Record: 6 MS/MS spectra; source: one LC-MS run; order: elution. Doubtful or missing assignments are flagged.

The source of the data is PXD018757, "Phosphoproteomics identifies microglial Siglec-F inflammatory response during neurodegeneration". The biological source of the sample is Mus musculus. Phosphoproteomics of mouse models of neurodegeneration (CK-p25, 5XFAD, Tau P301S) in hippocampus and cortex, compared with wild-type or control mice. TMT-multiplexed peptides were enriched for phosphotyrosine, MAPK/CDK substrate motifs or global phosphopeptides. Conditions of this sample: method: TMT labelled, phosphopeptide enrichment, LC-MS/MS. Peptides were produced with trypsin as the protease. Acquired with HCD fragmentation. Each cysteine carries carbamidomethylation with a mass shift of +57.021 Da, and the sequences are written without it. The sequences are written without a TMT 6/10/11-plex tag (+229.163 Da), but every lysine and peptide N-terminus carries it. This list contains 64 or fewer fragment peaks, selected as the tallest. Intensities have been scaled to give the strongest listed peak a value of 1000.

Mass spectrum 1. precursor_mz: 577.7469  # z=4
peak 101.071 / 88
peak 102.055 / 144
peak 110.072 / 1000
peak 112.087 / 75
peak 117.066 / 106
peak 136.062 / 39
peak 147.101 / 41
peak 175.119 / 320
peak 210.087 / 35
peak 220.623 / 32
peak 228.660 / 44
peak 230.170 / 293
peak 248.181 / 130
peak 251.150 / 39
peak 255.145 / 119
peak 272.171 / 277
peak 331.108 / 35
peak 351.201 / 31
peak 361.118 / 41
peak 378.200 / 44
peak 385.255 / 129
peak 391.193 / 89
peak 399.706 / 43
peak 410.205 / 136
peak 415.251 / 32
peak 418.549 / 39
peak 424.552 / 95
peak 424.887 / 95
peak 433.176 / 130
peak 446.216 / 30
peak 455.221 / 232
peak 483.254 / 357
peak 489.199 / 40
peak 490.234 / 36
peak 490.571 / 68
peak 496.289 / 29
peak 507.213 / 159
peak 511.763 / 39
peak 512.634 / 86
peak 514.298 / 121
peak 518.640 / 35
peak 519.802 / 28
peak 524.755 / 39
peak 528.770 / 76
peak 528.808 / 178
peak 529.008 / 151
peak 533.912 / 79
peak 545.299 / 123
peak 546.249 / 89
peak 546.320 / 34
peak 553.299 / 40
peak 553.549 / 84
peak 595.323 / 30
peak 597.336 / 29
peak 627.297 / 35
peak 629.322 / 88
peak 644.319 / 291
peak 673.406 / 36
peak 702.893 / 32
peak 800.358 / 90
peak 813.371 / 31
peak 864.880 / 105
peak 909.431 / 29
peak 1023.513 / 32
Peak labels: 110.07 immonium H, 175.12 y1+, 230.17 tag ion, 644.32 b5+, 272.17 y2+, 455.22 b7++, 102.06 immonium E, 385.26 y3+, 514.30 y4+, 255.15 y2-NH3+, 391.19 b6++, 101.07 immonium Q, 629.32 y5+, 112.09 immonium R-NH3, 251.15 internal IH, 511.76 b8++, 627.30 b5-NH3+, 415.25 b2+, 813.37 y7-H3PO4+, 446.22 b7-H2O++, 496.29 y4-H2O+, 909.43 b7+
Leading candidate: QGGGDHQIHS(ph)AS(ph)DDEIPR
Reliability: 0.99
Theoretical neutral mass: 2306.9521 Da
Intensity explained: 53%

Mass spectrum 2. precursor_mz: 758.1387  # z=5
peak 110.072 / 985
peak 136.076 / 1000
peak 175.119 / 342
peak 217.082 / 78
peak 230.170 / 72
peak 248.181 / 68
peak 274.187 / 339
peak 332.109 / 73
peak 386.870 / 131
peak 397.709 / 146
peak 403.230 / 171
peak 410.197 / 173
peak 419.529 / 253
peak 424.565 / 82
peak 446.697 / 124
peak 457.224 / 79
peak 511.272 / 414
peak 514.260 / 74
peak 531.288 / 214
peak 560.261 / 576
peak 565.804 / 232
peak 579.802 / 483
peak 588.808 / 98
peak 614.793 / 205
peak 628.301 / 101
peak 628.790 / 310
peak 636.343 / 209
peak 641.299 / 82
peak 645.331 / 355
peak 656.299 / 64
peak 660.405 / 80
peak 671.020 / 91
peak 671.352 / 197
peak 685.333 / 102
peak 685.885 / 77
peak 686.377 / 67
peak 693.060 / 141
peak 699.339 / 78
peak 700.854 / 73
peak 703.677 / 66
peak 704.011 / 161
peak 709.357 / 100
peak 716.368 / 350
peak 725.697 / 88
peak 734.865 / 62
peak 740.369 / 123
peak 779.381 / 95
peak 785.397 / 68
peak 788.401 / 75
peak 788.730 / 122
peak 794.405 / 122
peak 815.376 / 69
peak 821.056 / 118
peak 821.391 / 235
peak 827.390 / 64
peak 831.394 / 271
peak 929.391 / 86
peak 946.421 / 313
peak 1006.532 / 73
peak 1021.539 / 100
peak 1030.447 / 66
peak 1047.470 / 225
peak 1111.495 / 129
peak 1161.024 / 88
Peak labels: 136.08 immonium Y, 110.07 immonium H, 560.26 b7++, 579.80 b8-H3PO4++, 511.27 b7-H3PO4++, 645.33 y5+, 716.37 y6+, 175.12 y1+, 274.19 y2+, 946.42 y8+, 628.79 b8++, 831.39 y7+, 419.53 b8+++, 1047.47 y9+, 531.29 y4+, 636.34 b9-H3PO4++, 403.23 y3+, 397.71 b5-H3PO4++, 446.70 b5++, 794.41 b5-H3PO4+, 685.33 b9++, 628.30 y5-NH3+, 1021.54 b7-H3PO4+, 929.39 y8-NH3+, 457.22 b9+++, 217.08 internal TD, 699.34 y6-NH3+, 685.89 b10-H3PO4++, 514.26 y4-NH3+, 332.11 internal TDD, 230.17 tag ion, 785.40 b11++, 1030.45 y9-NH3+, 734.87 b10++
Leading candidate: RHS(ph)SDINHLVTQGRES(ph)PEGSYTDDANQEVR
Reliability: 0.40
Next best: RHSS(ph)DINHLVTQGRES(ph)PEGSYTDDANQEVR 0.30; RHS(ph)SDINHLVTQGRESPEGS(ph)YTDDANQEVR 0.10; RHSS(ph)DINHLVTQGRESPEGS(ph)YTDDANQEVR 0.05

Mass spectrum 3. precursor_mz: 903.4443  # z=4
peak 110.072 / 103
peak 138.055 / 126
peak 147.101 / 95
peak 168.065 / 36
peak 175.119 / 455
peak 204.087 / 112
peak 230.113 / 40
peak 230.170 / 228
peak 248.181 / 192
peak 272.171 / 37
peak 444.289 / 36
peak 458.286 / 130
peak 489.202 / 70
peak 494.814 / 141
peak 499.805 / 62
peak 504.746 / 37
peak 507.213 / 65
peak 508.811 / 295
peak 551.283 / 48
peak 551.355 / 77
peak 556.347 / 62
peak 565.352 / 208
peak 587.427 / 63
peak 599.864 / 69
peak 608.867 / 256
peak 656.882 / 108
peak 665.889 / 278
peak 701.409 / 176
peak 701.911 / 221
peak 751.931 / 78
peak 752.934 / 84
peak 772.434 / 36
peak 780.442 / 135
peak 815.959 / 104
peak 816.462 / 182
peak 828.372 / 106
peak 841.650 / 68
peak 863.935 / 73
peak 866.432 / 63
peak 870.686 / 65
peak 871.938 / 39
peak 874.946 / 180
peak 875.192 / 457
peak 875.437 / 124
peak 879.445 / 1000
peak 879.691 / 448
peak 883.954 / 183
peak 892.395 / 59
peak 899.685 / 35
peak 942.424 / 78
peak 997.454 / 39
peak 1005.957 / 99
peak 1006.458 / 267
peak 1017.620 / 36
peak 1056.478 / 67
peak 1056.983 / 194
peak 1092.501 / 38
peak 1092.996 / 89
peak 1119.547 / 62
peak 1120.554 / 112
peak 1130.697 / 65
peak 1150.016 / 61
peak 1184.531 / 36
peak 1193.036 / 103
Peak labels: 175.12 y1+, 508.81 b6++, 665.89 b9++, 608.87 b8++, 230.17 tag ion, 701.91 b10++ isotope, 565.35 b7++, 816.46 b13++ isotope, 701.41 b10++, 780.44 b12++, 458.29 b5++, 656.88 b9-H2O++, 815.96 b13++, 1005.96 y20-H3PO4++, 751.93 b11++, 599.86 b8-H2O++, 1056.48 y21-H3PO4++, 587.43 b1+, 499.81 b6-H2O++, 556.35 b7-H2O++, 892.40 y17-H3PO4++, 230.11 internal GAT, 504.75 y9-H3PO4++
Leading candidate: KAEGATLSNATGAVESTSQAGDRGSVS(ph)SYDR
Reliability: 0.30
Next best: KAEGATLSNATGAVESTSQAGDRGSVSS(ph)YDR 0.25; KAEGATLSNATGAVESTSQAGDRGS(ph)VSSYDR 0.25

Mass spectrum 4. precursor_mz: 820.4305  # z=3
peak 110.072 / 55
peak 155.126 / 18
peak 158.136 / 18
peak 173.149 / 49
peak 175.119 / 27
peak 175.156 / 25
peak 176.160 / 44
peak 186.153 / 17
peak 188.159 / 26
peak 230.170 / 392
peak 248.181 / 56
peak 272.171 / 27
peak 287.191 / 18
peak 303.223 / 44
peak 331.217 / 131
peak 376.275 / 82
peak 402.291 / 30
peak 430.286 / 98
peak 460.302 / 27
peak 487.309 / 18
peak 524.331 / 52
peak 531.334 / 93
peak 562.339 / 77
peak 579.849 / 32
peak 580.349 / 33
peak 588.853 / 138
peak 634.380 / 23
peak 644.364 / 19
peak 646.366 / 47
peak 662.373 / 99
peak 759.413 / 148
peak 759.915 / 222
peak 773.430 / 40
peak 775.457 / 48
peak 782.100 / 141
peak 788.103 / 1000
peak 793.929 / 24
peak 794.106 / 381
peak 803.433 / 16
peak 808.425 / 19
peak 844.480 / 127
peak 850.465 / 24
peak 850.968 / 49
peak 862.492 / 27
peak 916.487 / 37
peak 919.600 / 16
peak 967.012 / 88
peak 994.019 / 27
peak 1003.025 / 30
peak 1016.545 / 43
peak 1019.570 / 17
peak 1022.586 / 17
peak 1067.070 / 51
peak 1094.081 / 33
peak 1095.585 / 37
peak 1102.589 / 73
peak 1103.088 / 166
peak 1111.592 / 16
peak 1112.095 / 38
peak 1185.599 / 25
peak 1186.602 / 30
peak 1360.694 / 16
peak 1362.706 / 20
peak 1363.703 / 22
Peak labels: 230.17 tag ion, 759.92 y9++ isotope, 759.41 y9++, 588.85 y6++, 331.22 b1+, 844.48 b6-H3PO4+, 662.37 b4+, 430.29 b2+, 531.33 b3+, 376.28 y1+, 562.34 y3+, 524.33 y5++, 850.97 y11-H3PO4++ isotope, 775.46 b5+, 646.37 y7++, 303.22 a1+, 580.35 y6-H2O++ isotope, 579.85 y6-H2O++, 402.29 a2+, 1186.60 b9-H3PO4+ isotope, 460.30 y4++, 1185.60 b9-H3PO4+, 793.93 y10-H3PO4++, 850.47 y11-H3PO4++, 634.38 a4+, 644.36 b4-H2O+, 487.31 y2-H2O+, 919.60 y4+
Leading candidate: TVTMIS(ph)PEDEQKGEK
Reliability: 0.99
Theoretical neutral mass: 2458.2635 Da
Intensity explained: 44%

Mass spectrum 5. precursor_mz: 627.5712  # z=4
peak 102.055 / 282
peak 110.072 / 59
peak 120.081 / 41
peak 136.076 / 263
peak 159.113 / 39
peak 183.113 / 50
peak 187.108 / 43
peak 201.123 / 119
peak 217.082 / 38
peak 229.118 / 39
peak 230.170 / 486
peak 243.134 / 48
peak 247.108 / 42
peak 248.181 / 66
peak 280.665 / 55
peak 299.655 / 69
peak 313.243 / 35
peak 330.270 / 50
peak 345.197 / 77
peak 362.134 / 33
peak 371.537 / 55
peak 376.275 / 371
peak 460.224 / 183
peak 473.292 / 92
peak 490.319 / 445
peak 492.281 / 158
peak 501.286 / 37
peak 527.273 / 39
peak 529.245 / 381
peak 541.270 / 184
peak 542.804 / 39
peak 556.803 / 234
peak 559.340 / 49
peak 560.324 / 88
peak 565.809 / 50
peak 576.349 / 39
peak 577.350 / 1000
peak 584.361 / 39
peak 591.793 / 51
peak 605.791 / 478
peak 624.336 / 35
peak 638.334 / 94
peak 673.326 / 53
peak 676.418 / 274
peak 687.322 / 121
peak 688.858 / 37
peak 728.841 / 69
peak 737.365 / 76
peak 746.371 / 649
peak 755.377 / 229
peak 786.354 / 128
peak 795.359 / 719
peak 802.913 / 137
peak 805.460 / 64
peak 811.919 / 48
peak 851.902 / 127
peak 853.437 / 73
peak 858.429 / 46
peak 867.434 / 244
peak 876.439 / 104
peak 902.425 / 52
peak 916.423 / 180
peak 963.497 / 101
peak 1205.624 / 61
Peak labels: 577.35 y3+, 795.36 b9++, 746.37 b9-H3PO4++, 230.17 tag ion, 605.79 b6++, 490.32 y2+, 529.25 b3-H3PO4+, 376.28 y1+, 102.06 immonium E, 676.42 y4+, 136.08 immonium Y, 867.43 b11-H3PO4++, 556.80 b6-H3PO4++, 541.27 b5++, 460.22 b2+, 916.42 b11++, 492.28 b5-H3PO4++, 802.91 b10-H3PO4++, 786.35 b9-H2O++, 851.90 b10++, 687.32 b7++, 201.12 internal DL-CO, 963.50 internal PKEYTD, 638.33 b7-H3PO4++, 473.29 y2-NH3+, 560.32 y3-NH3+, 345.20 b1+, 728.84 b8-H2O++, 805.46 y5+, 280.67 y3-NH3++, 559.34 y3-H2O+, 243.13 internal LE, 187.11 internal VS, 159.11 internal VS-CO, 584.36 internal PKE, 229.12 internal DL, 217.08 internal TD, 688.86 b8-H3PO4++
Leading candidate: DDS(ph)PKEYTDLEVSNK
Reliability: 0.99
Theoretical neutral mass: 2506.2449 Da
Intensity explained: 84%

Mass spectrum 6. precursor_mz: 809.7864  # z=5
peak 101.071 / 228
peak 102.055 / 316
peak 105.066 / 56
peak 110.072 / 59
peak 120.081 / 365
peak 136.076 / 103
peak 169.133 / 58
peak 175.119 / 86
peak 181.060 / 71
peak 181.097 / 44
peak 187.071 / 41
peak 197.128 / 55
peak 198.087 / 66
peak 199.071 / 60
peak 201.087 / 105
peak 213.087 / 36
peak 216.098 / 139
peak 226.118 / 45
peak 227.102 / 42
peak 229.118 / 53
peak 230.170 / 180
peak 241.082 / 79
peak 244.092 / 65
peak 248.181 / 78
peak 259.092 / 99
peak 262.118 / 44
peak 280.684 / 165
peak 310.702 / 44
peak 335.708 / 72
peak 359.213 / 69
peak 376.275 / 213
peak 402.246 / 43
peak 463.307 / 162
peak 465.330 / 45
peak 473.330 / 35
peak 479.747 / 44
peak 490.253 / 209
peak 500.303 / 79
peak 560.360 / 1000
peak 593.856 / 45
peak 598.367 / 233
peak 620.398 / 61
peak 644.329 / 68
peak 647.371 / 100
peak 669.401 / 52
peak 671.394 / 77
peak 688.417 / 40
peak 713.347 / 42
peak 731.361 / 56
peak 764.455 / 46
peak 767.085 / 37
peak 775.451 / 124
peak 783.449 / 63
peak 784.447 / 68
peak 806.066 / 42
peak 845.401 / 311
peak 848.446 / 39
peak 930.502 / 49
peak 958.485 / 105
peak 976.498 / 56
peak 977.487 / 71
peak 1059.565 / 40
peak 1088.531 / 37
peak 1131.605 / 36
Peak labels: 560.36 y3+, 102.06 immonium E, 845.40 b6+, 101.07 immonium Q, 376.28 y1+, 490.25 b2+, 230.17 tag ion, 280.68 y3++, 463.31 y2+, 216.10 internal QS, 775.45 y5+, 958.49 b7+, 259.09 internal EE, 241.08 internal EE-H2O, 671.39 y4-NH3+, 335.71 y4-H2O++, 359.21 b1+, 644.33 b4+, 198.09 internal QS-H2O, 244.09 internal DQ, 731.36 b5+, 229.12 internal EV, 226.12 internal QP, 227.10 internal PE, 713.35 b5-H2O+, 688.42 y4+
Leading candidate: EMPGSNIES(ph)S(ph)PEVEERPAVLSALDQSQSQPSK
Reliability: 0.30
Next best: EMPGSNIESS(ph)PEVEERPAVLS(ph)ALDQSQSQPSK 0.20; EMPGSNIESS(ph)PEVEERPAVLSALDQS(ph)QSQPSK 0.15; EMPGSNIES(ph)SPEVEERPAVLS(ph)ALDQSQSQPSK 0.10